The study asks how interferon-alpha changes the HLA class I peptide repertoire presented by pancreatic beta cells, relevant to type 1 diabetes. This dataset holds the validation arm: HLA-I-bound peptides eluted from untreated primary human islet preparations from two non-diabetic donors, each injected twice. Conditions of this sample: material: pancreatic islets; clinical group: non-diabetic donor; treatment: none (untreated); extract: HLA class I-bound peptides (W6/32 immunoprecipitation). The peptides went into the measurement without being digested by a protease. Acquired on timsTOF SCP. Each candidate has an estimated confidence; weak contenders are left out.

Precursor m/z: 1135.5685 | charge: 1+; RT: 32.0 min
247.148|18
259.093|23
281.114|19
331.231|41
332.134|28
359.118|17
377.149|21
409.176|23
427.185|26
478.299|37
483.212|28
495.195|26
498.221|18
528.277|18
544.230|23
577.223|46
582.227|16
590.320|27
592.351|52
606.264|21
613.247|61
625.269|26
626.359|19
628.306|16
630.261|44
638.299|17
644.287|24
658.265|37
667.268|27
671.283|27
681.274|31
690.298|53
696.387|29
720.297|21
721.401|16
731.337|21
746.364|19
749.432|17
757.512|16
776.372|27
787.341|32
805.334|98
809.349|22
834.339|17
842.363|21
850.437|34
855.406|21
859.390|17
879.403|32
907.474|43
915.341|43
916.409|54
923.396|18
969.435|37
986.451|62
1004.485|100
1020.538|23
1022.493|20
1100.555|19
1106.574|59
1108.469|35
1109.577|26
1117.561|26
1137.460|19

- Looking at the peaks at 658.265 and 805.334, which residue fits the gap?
  The observed gap, 147.069, agrees with the residue mass of phenylalanine (F), 147.068.

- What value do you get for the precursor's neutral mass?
  (m/z − 1.00728) × 1 = 1134.561 Da.

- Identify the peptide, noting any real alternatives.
  DLGEENFKAL
ID confidence: secure

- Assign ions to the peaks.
  y3 at 331.231, y4 at 478.299, y5 at 592.351, y6 at 721.401, y7 at 850.437, y8 at 907.474, y9 at 1020.538, b5 at 544.230, b6 at 658.265, b7 at 805.334, b9 at 1004.485, b7-H2O at 787.341, b8-NH3 at 916.409, b9-H2O at 986.451, prec-H2O at 1117.561